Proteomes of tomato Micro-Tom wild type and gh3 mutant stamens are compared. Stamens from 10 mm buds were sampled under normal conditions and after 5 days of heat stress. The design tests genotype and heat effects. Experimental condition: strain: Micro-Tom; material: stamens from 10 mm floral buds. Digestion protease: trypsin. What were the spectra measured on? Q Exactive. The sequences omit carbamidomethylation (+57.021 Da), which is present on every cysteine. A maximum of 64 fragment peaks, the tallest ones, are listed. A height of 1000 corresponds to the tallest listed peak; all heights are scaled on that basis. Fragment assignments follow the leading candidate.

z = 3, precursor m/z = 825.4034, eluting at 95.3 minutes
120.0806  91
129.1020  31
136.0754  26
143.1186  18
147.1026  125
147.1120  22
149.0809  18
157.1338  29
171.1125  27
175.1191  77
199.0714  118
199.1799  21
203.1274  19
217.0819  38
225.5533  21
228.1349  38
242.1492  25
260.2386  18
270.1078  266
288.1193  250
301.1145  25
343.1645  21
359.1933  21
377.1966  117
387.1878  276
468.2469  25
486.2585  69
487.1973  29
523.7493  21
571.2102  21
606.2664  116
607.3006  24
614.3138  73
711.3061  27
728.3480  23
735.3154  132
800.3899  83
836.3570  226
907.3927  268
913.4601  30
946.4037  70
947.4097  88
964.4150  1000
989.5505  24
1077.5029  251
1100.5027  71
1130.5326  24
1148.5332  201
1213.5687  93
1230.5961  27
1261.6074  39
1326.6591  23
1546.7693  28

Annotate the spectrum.
ion	m/z
y1	175.12
y3	377.20
y5	606.27
y6	735.32
y7	836.36
y8	907.39
y9	964.42
y10	1077.50
y11	1148.53
b2	217.08
b3	288.12
b4	387.19
b5	486.26
b6	614.31
b7	800.39
b10	1100.50
b12	1326.66
y9-H2O	946.40
y11-H2O	1130.53
b2-H2O	199.07
b3-H2O	270.11
b5-H2O	468.25
a4	359.19
AV-CO internal	143.12
AV internal	171.11
VQ internal	228.13
AIG internal	242.15
QGD internal	301.11
WQGD internal	487.20

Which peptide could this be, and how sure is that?
DTAVVQWQGDLLAIGATENDMAR
Probability correct: 0.99
Close rivals: none close

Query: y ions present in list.
y1, y3, y5, y6, y7, y8, y9, y10 and y11.

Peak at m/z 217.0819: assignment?
The peak at m/z 217.0819 is assigned to b2, which represents the first 2 residues (DT), charge 1+.

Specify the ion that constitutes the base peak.
At m/z 964.4150: y9, corresponding to the last 9 residues (GATENDMAR), charge 1+.

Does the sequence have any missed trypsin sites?
Zero missed sites.